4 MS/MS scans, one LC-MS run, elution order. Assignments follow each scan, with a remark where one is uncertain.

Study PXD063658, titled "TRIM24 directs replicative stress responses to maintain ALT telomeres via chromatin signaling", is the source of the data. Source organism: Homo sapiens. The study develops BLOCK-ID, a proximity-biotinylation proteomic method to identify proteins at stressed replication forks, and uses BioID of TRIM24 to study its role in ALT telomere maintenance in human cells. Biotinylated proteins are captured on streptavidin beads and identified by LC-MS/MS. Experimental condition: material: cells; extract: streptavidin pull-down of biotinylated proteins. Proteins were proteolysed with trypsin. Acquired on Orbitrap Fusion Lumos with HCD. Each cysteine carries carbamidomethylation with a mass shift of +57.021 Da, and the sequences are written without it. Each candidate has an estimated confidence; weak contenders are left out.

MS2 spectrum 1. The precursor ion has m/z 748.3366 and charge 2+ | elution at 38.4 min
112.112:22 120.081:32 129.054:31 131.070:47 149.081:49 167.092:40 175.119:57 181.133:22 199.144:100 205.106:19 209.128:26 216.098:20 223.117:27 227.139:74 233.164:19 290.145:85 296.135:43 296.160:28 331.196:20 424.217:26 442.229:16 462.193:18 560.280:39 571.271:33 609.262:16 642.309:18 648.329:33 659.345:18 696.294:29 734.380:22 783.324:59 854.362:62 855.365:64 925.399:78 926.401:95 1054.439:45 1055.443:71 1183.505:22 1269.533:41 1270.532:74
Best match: [Delta:H(2)C(2)]-LSSQEAASSFGDDR (prob. 85%)
Backbone bonds with an ion: 10 of 13
From protein: Propionyl-CoA carboxylase alpha chain, mitochondrial (PCCA, P05165)
Order not shown by the fragments: L1-S2, S3-Q4, G11-D12
Peak labels:
ion	m/z
a1	112.112
imm F	120.081
y1	175.119
a2	199.144
b2-H2O	209.128
internal-SQ	216.098
b2	227.139
y2	290.145
b3-H2O	296.160
b4-H2O	424.217
b4	442.229
y4	462.193
b5	571.271
y5	609.262
b6	642.309
y6	696.294
y7	783.324
y8	854.362
y8 isotope	855.365
y9	925.399
y10	1054.439
y12	1269.533

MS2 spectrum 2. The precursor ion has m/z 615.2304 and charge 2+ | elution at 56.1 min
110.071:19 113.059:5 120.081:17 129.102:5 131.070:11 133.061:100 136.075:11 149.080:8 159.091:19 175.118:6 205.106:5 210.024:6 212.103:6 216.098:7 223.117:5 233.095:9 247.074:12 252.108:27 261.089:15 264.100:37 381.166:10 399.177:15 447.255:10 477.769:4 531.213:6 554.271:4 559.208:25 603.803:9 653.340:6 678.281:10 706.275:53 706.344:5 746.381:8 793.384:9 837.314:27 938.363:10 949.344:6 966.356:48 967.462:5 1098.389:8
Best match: HNFCFMEMN (prob. 99%)
Elemental formula: C52H72N14O15S3
Backbone bonds with an ion: 7 of 8
From protein: Methylcrotonoyl-CoA carboxylase subunit alpha, mitochondrial (MCCC1, Q96RQ3)
Order not shown by the fragments: H1-N2
Peak labels:
ion	m/z
imm H	110.071
imm F	120.081
y1	133.061
internal-ME-CO	233.095
y2-NH3	247.074
b2	252.108
internal-ME	261.089
y2	264.100
b3-H2O	381.166
b3	399.177
a4	531.213
b4	559.208
a5	678.281
b5	706.275
b6	837.314
a7	938.363
b7	966.356

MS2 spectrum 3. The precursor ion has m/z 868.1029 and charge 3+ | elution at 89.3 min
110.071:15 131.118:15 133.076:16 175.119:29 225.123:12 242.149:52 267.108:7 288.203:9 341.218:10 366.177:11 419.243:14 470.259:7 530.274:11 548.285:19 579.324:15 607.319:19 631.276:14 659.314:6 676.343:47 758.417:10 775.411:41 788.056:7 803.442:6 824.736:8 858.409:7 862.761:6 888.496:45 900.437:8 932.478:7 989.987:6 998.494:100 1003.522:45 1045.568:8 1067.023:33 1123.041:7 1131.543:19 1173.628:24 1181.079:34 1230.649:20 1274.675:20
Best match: LQVEHPVTECITGLDLVQEMIR and a sodium ion in place of a proton (+21.982 Da), position not fixed by the fragments (prob. 90%)
From protein: Propionyl-CoA carboxylase alpha chain, mitochondrial (PCCA, P05165)
Peak labels:
ion	m/z
imm H	110.071
y1	175.119
b2-NH3	225.123
b2	242.149
internal-EH	267.108
y2	288.203
b3	341.218
internal-VEH	366.177
y3	419.243
b4	470.259
y4-H2O	530.274
y4	548.285
a5	579.324
b5	607.319
y5-NH3	659.314
y5	676.343
y6	775.411
b7	803.442
y7	888.496
y15²⁺	900.437
y17-NH3²⁺	989.987
y17²⁺	998.494
y8	1003.522
y18²⁺	1067.023
y19-NH3²⁺	1123.041
y19²⁺	1131.543
y10	1173.628
y20²⁺	1181.079
y11	1274.675

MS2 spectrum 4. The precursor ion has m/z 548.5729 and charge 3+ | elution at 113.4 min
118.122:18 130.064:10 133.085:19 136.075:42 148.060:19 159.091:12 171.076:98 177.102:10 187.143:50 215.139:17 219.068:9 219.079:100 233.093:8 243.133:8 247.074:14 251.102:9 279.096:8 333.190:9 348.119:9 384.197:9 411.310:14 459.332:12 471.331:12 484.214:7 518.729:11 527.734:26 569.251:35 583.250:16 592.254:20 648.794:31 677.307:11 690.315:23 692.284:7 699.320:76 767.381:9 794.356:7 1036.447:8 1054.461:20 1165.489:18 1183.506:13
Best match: DMTLEGDDLILEIE and a calcium ion in place of two protons (+37.947 Da), position not fixed by the fragments (prob. 40%)
Peak labels:
ion	m/z
y1	148.060
a2	219.079
y2-H2O	243.133
b2	247.074
b3	348.119
y6	767.381
y9-H2O	1036.447
y9	1054.461
y10-H2O	1165.489
y10	1183.506